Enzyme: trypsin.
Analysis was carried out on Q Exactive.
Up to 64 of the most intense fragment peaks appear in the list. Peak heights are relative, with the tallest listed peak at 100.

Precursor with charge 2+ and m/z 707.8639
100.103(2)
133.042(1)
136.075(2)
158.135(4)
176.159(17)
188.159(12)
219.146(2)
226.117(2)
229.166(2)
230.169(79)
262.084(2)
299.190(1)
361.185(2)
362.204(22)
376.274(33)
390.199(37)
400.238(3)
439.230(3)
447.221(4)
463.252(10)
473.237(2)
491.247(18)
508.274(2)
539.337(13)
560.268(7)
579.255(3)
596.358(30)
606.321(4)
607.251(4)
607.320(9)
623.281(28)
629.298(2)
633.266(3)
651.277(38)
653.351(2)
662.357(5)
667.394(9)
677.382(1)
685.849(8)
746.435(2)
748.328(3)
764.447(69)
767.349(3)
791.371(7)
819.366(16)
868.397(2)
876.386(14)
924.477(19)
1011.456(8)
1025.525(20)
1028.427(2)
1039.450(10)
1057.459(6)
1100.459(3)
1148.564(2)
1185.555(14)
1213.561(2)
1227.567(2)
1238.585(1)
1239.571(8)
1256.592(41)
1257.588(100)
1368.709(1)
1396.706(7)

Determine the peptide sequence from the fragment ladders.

Precursor record: m/z 707.8639 | charge 2+ | neutral mass 1413.713 Da.

y ladder from the C-terminus, baseline water + proton = 19.018:
y1 376.274: +357.256 = K(+229.16)
y2 539.337: +163.063 = Y
y3 596.358: +57.021 = G
y4 667.394: +71.036 = A
y5 764.447: +97.053 = P
y6 924.477: +160.030 = C(+57.02)
y7 1025.525: +101.048 = T
Gap from the last y ion to MH+: 389.20 = C(+57.02) with the terminal +229.16

Reading the b ions from the N-terminus, with a proton (1.007) as the start:
b1 390.199: +389.192 = C(+57.02) with the terminal +229.16
b2 491.247: +101.048 = T
b3 651.277: +160.030 = C(+57.02)
b4 748.328: +97.051 = P
b5 819.366: +71.038 = A
b6 876.386: +57.020 = G
b7 1039.450: +163.064 = Y
End of the b ladder to MH+ - H2O: 357.26 = K(+229.16)

Match: (tmt)-C(cam)TC(cam)PAGYK(tmt), calculated mass 1413.715 Da.

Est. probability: 0.99
Identified fragments:
133.04 C(cam) immonium
136.08 Y immonium
226.12 PAG internal
230.17 cleaved tag
262.08 TC(cam) internal
362.20 a1
376.27 y1
390.20 b1
463.25 a2
473.24 b2-H2O
491.25 b2
539.34 y2
596.36 y3
623.28 a3
633.27 b3-H2O
651.28 b3
667.39 y4
748.33 b4
764.45 y5
791.37 a5
819.37 b5
876.39 b6
924.48 y6
1011.46 a7
1025.53 y7
1039.45 b7